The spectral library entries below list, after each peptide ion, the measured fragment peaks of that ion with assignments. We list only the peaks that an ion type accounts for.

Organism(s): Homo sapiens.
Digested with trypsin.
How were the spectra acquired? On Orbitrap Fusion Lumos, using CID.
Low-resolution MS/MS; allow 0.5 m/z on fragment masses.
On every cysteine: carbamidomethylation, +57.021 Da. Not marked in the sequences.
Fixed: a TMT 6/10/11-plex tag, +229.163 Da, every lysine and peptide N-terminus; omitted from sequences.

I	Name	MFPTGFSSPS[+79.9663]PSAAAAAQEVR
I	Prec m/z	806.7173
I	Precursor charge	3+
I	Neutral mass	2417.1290
| mz | Relative | label |
| ---: | ---: | ---: |
| 403.17 | 38 | y_3 |
| 531.22 | 97 | y_4 |
| 602.27 | 231 | y_5 |
| 603.29 | 38 | y_5 isotope |
| 618.98 | 239 | y_13-H3PO4^2+ or y_12^2+ |
| 667.94 | 999 | y_13^2+ |
| 673.32 | 144 | y_6 |
| 711.40 | 147 | y_14^2+ |
| 744.22 | 165 | y_7 |
| 757.76 | 128 | b_12-H2O^2+ |
| 788.90 | 177 | b_14-H3PO4^2+ |
| 815.27 | 151 | y_8 |
| 816.31 | 54 | y_8 isotope |
| 886.33 | 138 | y_9 |
| 910.50 | 191 | b_6 |
| 911.58 | 45 | b_6 isotope |
| 997.42 | 58 | b_7 |
| 1070.47 | 39 | y_11 |
| 1073.39 | 94 | b_20-H3PO4^2+ or b_19^2+ |
| 1084.52 | 576 | b_8 |
| 1085.56 | 229 | b_8 isotope |
| 1122.57 | 84 | b_20^2+ |
//
Confidence in the match: highly likely
Next best: MFPTGFSSPSPS[+79.9663]AAAAAQEVR [less likely]